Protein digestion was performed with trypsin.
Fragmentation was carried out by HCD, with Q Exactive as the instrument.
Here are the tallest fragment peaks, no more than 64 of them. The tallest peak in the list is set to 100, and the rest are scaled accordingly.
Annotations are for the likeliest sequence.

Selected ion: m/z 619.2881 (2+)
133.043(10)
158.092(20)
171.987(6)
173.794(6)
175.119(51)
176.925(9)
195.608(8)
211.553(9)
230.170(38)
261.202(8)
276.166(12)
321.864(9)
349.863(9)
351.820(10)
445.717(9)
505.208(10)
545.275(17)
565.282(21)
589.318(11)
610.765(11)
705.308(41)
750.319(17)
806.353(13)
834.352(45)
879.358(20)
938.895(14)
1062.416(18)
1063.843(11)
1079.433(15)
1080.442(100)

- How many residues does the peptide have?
  It has 8 residues.

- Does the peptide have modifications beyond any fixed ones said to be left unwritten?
  Yes, the peptide carries a TMT 6/10/11-plex tag on the N-terminus and carbamidomethylation on C4.

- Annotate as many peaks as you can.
  175.119 is y1; 276.166 is y2; 750.319 is y6; 879.358 is y7; 545.275 is b3; 705.308 is b4; 834.352 is b5; 158.092 is y1-NH3; 806.353 is a5; 133.043 is immonium C(cam); 230.170 is whole tag

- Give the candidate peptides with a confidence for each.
  [TMT6plex]-EEGC[Carbamidomethyl]EQTR
ID confidence: 0.99

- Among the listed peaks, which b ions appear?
  b3, b4 and b5.

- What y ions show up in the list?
  y1, y2, y6 and y7.